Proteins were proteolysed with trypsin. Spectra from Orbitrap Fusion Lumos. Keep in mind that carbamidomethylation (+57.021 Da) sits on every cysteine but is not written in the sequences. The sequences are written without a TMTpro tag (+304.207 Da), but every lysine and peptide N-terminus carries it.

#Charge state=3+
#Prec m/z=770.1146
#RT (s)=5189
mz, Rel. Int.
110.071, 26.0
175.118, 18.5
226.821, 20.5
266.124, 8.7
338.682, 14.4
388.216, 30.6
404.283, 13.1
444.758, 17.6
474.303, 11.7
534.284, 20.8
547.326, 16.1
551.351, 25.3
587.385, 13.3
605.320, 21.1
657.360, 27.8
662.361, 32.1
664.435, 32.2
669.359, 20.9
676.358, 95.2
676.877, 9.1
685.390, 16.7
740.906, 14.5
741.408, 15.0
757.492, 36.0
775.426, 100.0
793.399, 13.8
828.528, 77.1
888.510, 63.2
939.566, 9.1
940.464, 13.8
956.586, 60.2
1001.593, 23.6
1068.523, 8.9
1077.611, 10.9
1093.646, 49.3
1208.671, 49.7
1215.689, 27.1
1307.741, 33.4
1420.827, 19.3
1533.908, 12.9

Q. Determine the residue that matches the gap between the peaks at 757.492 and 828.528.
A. The spacing of 71.036 matches alanine (A), whose residue mass is 71.037.

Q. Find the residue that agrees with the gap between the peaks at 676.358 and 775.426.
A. With a residue mass of 99.068, valine (V) matches the gap of 99.068.

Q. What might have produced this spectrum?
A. NDAAVLLVDHQAGLLSLVR
Certainty: confident

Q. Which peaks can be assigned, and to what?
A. y1 +R (175.118), y4 +SLV (474.303), y5 +L (587.385), y7 +GL (757.492), y8 +A (828.528), y9 +Q (956.586), y10 +H (1093.646), y10(2+) (547.326), y11 +D (1208.671), y12 +V (1307.741), y13 +L (1420.827), y14 +L (1533.908), b2 +ND (534.284), b3 +A (605.320), b4 +A (676.358), b5 +V (775.426), b6 +L (888.510), b7 +L (1001.593), b9 +VD (1215.689), b10(2+) +H (676.877), b11(2+) +Q (740.906), y9-17 (939.566), int(HQ) (266.124), immonium H (110.071), b11(2+) isotope (741.408)
Probably co-isolated: VFIM[+15.9949]DDAEQFMPNYLR (3+), giving b2 (551.351), y5 (662.361), b3 (664.435), y6 (793.399), y7 (940.464), y8 (1068.523)